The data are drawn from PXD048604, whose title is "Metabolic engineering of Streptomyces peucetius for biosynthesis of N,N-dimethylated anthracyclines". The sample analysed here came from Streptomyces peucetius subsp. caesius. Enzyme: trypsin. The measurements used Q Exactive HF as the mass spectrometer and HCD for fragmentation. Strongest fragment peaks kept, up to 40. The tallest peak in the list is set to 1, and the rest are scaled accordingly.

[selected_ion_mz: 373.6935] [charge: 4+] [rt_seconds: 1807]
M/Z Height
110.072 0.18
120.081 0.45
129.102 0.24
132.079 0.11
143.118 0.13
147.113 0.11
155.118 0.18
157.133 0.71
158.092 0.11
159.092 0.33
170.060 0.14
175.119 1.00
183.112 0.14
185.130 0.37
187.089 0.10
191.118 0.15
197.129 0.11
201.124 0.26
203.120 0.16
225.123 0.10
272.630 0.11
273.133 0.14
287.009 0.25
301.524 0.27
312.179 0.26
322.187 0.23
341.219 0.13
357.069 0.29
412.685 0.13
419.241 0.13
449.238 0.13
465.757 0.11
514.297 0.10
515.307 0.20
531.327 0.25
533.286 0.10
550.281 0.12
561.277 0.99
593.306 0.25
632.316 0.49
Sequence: IAVGVDLNC(+57.02)THHR, leaning, 80%; or LAVGVDLNC(+57.02)THHR, doubtful, 15%
Assignments, taking the likeliest candidate:
- 175.119: y1
- 157.133: a2
- 185.130: b2
- 312.179: y2
- 110.072: imm(H)
- 449.238: y3
- 412.685: y6^2
- 341.219: b4
- 550.281: y4
- 158.092: y1-NH3
- 225.123: y3^2